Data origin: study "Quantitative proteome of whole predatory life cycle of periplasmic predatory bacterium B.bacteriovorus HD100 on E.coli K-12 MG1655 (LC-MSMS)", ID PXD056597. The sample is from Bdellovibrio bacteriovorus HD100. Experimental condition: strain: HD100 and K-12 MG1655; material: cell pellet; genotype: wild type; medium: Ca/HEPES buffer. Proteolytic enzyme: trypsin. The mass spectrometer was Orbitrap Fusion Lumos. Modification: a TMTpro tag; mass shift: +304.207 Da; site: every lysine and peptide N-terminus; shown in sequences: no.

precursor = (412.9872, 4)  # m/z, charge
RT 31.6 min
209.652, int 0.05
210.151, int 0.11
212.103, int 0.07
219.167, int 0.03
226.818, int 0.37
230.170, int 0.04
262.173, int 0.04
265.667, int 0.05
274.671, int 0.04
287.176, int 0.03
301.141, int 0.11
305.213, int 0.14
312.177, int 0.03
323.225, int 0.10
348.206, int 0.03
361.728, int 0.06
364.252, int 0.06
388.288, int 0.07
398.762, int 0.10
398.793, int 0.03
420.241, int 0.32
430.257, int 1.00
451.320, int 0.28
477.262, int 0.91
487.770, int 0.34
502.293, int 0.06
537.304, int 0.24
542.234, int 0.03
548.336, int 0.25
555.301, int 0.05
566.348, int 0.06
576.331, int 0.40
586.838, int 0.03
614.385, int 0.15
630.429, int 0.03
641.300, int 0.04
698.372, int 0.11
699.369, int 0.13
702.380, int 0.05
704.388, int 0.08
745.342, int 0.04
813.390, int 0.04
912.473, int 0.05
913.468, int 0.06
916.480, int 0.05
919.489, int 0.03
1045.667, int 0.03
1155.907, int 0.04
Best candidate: DGVVDHRDK
Probability correct: 99%
Molecular formula: C58[13C]14H119N17[15N]4O22
Explained intensity: 64%
Protein match: Hemolysin-type calcium binding protein / bacteriocin (frpC, Q6ML14)
Protein positions: 326-334
Protein's organism: Bdellovibrio bacteriovorus
Observed mass: 1647.920 Da
Residues whose order the peaks leave open: none
Peak assignments:
- y2-H2O++, 274.67
- y4+++, 287.18
- tag ion, 305.21
- y3++, 361.73
- b1, 420.24
- y4++, 430.26
- y1, 451.32
- b2, 477.26
- y5++, 487.77
- y6++, 537.30
- a3, 548.34
- y2, 566.35
- b3, 576.33
- y7++, 586.84